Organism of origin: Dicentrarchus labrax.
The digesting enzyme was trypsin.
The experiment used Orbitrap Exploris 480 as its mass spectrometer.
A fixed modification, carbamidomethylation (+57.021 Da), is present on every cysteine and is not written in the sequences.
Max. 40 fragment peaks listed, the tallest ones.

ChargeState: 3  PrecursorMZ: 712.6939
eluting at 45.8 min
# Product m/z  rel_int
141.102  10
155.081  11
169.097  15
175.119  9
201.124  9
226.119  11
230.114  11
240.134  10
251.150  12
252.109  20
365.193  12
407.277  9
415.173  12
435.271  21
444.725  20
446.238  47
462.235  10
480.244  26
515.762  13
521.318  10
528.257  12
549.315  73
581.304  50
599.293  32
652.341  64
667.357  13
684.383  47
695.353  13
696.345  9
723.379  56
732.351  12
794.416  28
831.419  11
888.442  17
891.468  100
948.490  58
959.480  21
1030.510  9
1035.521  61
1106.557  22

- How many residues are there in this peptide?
  A total of 23 residues.

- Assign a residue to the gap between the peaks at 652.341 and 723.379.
  With a residue mass of 71.037, alanine (A) matches the gap of 71.038.

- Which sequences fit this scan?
  - LSTQSSQVGAAASGPAAAGTFTR | 0.99

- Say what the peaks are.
  141.102 = PA-CO internal, 155.081 = GP internal, 169.097 = PA internal, 175.119 = y1, 201.124 = b2, 226.119 = GPA internal, 230.114 = TQ internal, 240.134 = PAA internal, 446.238 = y9++, 581.304 = y5, 652.341 = y6, 723.379 = y7, 732.351 = b7, 794.416 = y8, 831.419 = b8, 888.442 = b9, 891.468 = y9, 948.490 = y10, 959.480 = b10, 1030.510 = b11, 1035.521 = y11, 1106.557 = y12